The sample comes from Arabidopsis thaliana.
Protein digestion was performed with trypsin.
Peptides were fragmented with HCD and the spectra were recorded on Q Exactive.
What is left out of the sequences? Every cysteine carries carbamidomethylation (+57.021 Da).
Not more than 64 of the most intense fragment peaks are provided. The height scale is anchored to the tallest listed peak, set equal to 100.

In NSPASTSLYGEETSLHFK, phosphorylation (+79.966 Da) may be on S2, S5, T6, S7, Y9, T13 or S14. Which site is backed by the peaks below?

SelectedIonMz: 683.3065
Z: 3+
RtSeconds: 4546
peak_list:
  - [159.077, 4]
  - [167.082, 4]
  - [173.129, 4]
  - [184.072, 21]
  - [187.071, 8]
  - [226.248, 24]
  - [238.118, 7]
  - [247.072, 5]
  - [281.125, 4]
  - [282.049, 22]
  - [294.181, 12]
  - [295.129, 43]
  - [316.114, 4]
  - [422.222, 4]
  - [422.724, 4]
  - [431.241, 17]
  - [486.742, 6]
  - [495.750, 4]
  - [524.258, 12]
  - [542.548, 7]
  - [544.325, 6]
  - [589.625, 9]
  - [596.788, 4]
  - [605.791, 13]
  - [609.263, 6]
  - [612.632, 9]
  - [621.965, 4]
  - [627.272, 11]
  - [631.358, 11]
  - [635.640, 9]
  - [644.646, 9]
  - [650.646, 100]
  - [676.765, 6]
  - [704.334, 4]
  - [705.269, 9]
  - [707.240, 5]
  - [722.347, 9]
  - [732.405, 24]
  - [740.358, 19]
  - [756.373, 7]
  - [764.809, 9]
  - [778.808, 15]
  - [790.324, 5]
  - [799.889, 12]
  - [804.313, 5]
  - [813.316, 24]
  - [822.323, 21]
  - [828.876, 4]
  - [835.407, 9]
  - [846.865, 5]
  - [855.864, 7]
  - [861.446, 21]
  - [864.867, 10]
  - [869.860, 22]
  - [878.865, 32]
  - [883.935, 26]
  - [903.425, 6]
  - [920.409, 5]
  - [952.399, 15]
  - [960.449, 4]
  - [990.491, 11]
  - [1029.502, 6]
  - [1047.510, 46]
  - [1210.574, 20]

b2 at 282.049, y14^2 at 799.889 and y16^2 at 883.935: consistent with S2, not with S5. Modification at S2 explains b2 at 282.049, y14^2 at 799.889 and y16^2 at 883.935; modification at T6 does not. Placement on S2 fits b2 at 282.049, y14^2 at 799.889 and y16^2 at 883.935; placement on S7 does not. S2 carries the modification: NS[+79.9663]PASTSLYGEETSLHFK.

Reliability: very high
Fragment ions:
294.181 → y2
431.241 → y3
544.325 → y4
631.358 → y5
732.405 → y6
861.446 → y7
990.491 → y8
495.750 → y8^2
1047.510 → y9
524.258 → y9^2
1210.574 → y10
605.791 → y10^2
756.373 → y13^2
799.889 → y14^2
835.407 → y15^2
883.935 → y16^2
589.625 → y16^3
282.049 → b2
422.222 → y7-H2O^2
486.742 → y8-H2O^2
1029.502 → y9-H2O
596.788 → y10-H2O^2
184.072 → b2-H3PO4
281.125 → b3-H3PO4
627.272 → b7-H3PO4
707.240 → b7-H2O
740.358 → b8-H3PO4
903.425 → b9-H3PO4
960.449 → b10-H3PO4
828.876 → b16-H3PO4^2
650.646 → p-H3PO4^3
159.077 → internal AS
187.071 → internal GE
316.114 → internal GEE